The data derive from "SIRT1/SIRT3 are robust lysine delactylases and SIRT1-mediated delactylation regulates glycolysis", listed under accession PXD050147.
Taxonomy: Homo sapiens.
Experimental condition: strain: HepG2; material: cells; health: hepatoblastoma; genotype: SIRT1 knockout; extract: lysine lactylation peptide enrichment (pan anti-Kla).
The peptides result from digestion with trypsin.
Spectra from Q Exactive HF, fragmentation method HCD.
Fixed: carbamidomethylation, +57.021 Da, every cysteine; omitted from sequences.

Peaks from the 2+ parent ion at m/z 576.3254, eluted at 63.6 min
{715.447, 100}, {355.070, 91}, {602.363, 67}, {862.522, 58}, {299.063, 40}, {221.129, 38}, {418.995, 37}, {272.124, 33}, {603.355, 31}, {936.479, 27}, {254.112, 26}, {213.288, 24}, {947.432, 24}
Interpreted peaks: 272.124 is b3-H2O, 602.363 is y4, 715.447 is y5, 862.522 is y6
Peptide matches:
1. STTFLK[+72.0211]NIR, 40%